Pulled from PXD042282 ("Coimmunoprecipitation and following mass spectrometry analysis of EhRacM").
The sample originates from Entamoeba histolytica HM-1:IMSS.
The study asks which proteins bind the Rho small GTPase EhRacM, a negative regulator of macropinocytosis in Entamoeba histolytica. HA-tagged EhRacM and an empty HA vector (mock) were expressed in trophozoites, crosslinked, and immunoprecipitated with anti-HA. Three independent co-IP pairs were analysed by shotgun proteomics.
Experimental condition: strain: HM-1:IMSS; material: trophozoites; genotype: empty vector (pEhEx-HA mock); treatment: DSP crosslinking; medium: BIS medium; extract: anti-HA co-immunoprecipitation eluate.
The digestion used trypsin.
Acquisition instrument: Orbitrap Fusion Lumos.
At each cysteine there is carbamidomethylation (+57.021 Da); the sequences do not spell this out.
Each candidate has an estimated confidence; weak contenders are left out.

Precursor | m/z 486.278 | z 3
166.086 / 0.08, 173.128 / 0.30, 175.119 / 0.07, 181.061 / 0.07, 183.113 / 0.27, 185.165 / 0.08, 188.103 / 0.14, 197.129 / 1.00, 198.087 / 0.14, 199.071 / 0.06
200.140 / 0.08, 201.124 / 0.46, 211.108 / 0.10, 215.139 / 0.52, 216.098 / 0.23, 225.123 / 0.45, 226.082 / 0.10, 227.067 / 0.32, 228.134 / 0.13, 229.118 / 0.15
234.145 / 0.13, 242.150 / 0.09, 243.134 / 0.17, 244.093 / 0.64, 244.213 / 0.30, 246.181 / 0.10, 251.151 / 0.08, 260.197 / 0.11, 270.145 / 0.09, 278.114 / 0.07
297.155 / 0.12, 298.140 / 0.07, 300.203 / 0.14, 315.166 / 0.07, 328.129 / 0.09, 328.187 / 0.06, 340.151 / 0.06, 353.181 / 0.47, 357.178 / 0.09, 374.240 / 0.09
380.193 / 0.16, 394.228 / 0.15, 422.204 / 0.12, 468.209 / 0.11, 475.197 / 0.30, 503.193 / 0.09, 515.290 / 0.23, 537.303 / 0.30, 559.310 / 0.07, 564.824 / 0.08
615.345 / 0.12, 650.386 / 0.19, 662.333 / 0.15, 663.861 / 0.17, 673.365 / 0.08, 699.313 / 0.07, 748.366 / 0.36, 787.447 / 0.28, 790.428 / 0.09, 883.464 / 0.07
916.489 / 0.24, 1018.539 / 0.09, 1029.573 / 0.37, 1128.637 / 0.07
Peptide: INTVLEHIYNLK, 99%
Modified residues: none
Chemical formula: C67H109N17O19
Calculated monoisotopic mass: 1455.8086 Da
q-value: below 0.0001
From protein: Uncharacterized protein (EHI_035410, C4LXX2)
Protein positions: 21-32
Precursor neutral mass: 1455.812 Da
Order not fixed by the main ion series: I1-N2, L11-K12
Assignments: 260.197 = y2 +LK; 374.240 = y3 +N; 537.303 = y4 +Y; 650.386 = y5 +I; 787.447 = y6 +H; 394.228 = y6++; 916.489 = y7 +E; 1029.573 = y8 +L; 515.290 = y8++; 1128.637 = y9 +V; 564.824 = y9++; 615.345 = y10++ +T; 228.134 = b2 +IN; 663.861 = y11-NH3++; 211.108 = b2-NH3; 200.140 = a2; 297.155 = internal NTV-H2O; 315.166 = internal NTV; 380.193 = internal LEH